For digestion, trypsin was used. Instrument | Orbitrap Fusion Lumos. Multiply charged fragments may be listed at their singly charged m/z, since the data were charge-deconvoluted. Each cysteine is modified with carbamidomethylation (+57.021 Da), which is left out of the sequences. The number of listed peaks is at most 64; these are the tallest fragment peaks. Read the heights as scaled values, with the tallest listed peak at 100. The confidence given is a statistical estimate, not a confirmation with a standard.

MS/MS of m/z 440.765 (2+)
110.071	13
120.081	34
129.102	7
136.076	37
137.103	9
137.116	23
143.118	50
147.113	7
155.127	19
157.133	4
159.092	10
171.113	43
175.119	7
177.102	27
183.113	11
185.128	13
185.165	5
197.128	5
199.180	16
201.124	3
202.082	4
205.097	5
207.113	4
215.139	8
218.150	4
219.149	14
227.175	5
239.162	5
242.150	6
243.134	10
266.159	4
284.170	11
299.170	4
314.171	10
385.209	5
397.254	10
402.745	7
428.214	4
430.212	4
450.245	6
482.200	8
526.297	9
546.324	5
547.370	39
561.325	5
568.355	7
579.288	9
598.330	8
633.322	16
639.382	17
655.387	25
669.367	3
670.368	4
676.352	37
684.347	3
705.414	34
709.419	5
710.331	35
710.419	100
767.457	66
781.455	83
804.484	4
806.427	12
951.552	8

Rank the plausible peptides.
VAALEIEK(+8.01) [0.99]

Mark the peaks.
137.116 is y_1-18 | 143.118 is a_2 | 155.127 is y_1 | 171.113 is b_2 | 242.150 is b_3 | 266.159 is y_2-18 | 284.170 is y_2 | 314.171 is int ALE | 385.209 is int AALE | 397.254 is y_3 | 526.297 is y_4 | 639.382 is y_5 | 710.419 is y_6 | 781.455 is y_7

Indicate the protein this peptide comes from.
Protein VAC14 homolog (VAC14, Q08AM6), residues 28 to 35.

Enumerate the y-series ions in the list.
y1, y2, y3, y4, y5, y6 and y7.

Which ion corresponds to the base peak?
The identity of the m/z 710.419 peak is y_6: the last 6 residues (ALEIEK), charge 1+.

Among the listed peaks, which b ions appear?
b2 and b3.